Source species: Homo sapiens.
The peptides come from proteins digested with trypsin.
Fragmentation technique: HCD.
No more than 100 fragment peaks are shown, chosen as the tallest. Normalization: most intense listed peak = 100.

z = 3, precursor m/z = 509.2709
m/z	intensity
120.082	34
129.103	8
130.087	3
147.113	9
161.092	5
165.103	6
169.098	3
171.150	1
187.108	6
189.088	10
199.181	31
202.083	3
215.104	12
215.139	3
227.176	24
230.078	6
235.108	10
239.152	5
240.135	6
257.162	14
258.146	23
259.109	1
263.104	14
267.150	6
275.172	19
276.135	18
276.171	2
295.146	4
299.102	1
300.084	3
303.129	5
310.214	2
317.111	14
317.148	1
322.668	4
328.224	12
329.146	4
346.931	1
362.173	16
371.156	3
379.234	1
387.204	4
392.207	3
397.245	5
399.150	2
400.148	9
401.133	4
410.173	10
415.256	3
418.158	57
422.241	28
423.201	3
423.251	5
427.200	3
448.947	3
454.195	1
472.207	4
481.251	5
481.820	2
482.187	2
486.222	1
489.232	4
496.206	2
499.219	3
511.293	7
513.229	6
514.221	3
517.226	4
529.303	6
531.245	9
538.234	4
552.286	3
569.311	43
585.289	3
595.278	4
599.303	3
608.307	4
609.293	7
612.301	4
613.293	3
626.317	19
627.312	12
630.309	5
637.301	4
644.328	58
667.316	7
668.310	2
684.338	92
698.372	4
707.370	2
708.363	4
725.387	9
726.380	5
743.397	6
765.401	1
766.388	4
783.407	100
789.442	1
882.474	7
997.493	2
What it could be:
1. LLTSNDVVDFFQK 99%
Molecular formula: C70H108N16O22
Calculated mass: 1524.7824 Da
Intensity explained: 81%
Source protein: Kynurenine 3-monooxygenase (KMO, O15229)
Position in protein: 247-259
Species: Homo sapiens
Precursor neutral mass: 1524.791 Da
Ion assignments:
- 147.113: y1+
- 275.172: y2+
- 422.241: y3+
- 569.311: y4+
- 684.338: y5+
- 783.407: y6+
- 392.207: y6++
- 882.474: y7+
- 227.176: b2+
- 328.224: b3+
- 415.256: b4+
- 529.303: b5+
- 644.328: b6+
- 743.397: b7+
- 129.103: y1-H2O+
- 130.087: y1-NH3+
- 257.162: y2-H2O+
- 258.146: y2-NH3+
- 552.286: y4-NH3+
- 667.316: y5-NH3+
- 765.401: y6-H2O+
- 766.388: y6-NH3+
- 310.214: b3-H2O+
- 397.245: b4-H2O+
- 511.293: b5-H2O+
- 626.317: b6-H2O+
- 725.387: b7-H2O+
- 199.181: a2+
- 161.092: internal-TS-CO
- 187.108: internal-DV-CO
- 189.088: internal-TS
- 202.083: internal-SN
- 215.104: internal-DV
- 215.139: internal-LT
- 230.078: internal-ND
- 235.108: internal-DF-CO
- 263.104: internal-DF
- 267.150: internal-FF-CO
- 276.135: internal-FQ
- 295.146: internal-FF
- 299.102: internal-SND-H2O
- 303.129: internal-TSN
- 317.111: internal-SND
- 329.146: internal-NDV
- 362.173: internal-VDF
- 410.173: internal-DFF
- 418.158: internal-TSND
- 538.234: internal-DFFQ
- 120.082: imm F